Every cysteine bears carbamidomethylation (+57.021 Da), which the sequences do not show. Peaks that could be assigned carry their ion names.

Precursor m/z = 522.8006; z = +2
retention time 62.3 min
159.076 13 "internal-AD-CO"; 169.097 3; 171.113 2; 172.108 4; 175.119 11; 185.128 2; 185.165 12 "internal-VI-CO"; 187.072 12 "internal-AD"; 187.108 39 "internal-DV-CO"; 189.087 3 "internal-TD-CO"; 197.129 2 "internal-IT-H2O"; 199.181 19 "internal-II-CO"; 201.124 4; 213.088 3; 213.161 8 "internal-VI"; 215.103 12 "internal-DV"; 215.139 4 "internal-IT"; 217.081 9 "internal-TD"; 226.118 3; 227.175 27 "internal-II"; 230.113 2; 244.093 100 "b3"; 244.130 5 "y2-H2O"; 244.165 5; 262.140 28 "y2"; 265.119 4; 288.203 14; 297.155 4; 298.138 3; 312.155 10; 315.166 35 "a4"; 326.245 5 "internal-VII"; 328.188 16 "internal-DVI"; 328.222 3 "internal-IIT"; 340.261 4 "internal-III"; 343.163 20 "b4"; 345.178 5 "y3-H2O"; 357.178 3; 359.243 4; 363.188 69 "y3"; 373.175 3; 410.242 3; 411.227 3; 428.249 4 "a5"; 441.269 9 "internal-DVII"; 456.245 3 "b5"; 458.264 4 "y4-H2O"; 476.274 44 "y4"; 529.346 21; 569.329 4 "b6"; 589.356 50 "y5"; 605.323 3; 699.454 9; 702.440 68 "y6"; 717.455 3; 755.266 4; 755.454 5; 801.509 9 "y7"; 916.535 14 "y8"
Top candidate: GADVIIITDK
Chance of being right: 99%
Other candidates: none
Molecular formula: C46H81N11O16
Precursor error: +0.4 ppm
Cleavages seen: 7 of 9
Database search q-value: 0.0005
Neutral mass: 1043.587 Da
Order taken from the database: G1-A2, D9-K10

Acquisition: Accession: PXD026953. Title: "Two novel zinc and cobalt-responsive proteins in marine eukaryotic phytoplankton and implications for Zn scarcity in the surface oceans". Log-phase biomass pooled from duplicate cultures; SDS/HEPES lysis, DTT/iodoacetamide, magnetic bead (SP3-like) cleanup, overnight trypsin digestion; reverse-phase LC-MS/MS on a Q Exactive, technical triplicate injections, spectral counting. Peptides were generated by digestion with trypsin. The instrument used was Q Exactive.